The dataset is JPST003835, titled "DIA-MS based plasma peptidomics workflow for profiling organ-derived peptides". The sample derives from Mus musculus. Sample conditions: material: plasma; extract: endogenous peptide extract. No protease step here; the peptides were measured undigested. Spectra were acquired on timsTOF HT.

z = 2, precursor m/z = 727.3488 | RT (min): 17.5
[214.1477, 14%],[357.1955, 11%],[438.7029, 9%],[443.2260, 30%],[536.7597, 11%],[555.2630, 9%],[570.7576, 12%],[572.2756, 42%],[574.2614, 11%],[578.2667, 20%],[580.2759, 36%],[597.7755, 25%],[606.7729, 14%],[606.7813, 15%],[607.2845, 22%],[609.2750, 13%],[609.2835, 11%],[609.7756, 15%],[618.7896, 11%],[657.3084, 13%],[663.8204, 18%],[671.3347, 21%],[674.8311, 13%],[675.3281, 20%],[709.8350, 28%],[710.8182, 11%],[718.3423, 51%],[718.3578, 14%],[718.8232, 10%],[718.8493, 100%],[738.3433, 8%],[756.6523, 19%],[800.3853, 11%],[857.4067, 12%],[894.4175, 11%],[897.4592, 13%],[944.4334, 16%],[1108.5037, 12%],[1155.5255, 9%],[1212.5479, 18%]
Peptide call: QLGPNSGEVESHLS
Probability correct: 0.99
Chemical formula: C60H96N18O24
Theoretical neutral mass: 1452.6845 Da
Matched intensity: 64%
Bond coverage: 9 of 13
Species: Mus musculus
Peak assignments:
718.8493,prec-NH3++
718.3423,prec-H2O++
572.2756,y5+
580.2759,b6-NH3+
443.2260,y4+
597.7755,y12-H2O++
607.2845,y12++ iso1
671.3347,y6+
675.3281,b13++ iso1
578.2667,y11++
1212.5479,y12+
944.4334,y9+
606.7813,y12++
609.7756,b12-NH3++
674.8311,b13++
857.4067,y8+
609.2835,b12-H2O++
800.3853,y7+
1155.5255,y11+